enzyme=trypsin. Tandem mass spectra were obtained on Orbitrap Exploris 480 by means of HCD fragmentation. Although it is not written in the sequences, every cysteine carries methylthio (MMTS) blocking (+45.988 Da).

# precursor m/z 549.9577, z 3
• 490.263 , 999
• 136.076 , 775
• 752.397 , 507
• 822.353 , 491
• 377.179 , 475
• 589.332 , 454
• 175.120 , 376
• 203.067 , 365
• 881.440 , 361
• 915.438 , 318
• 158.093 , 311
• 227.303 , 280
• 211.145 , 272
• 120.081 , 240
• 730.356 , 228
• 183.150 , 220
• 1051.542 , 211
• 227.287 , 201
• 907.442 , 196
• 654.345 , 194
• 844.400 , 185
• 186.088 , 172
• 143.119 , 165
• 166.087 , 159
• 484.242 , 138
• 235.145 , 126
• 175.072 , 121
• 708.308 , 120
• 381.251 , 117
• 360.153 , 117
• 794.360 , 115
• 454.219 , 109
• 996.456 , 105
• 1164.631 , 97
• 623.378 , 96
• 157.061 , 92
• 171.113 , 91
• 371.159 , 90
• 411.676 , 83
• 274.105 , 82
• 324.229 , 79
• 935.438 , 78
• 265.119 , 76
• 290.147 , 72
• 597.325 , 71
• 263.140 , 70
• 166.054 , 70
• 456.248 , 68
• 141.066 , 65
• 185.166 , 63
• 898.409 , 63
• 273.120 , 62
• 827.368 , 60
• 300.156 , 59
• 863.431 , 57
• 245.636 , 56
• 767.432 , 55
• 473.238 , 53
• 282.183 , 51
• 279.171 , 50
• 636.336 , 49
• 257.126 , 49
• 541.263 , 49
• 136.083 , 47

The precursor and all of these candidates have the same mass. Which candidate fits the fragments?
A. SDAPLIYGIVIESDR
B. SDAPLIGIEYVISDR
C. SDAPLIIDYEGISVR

The peptide is SDAPLIGIEYVISDR (B).

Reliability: 0.99
Ions assigned:
y1: 175.120
y2: 290.147
y3: 377.179
y4: 490.263
y4++: 245.636
y5: 589.332
y6: 752.397
y7: 881.440
y9: 1051.542
y10: 1164.631
b2: 203.067
b3: 274.105
b4: 371.159
b5: 484.242
b6: 597.325
b7: 654.345
b8: 767.432
y1-NH3: 158.093
y2-NH3: 273.120
y3-NH3: 360.153
y4-NH3: 473.238
y7-H2O: 863.431
b7-H2O: 636.336
a2: 175.072
a5: 456.248
internal-IG-CO: 143.119
internal-IG: 171.113
internal-PL-CO: 183.150
internal-PL: 211.145
internal-YV-CO: 235.145
internal-YV: 263.140
internal-APL: 282.183
internal-GIE: 300.156
internal-PLI: 324.229
internal-PLIG: 381.251
internal-PLIGIE: 623.378
immonium Y: 136.076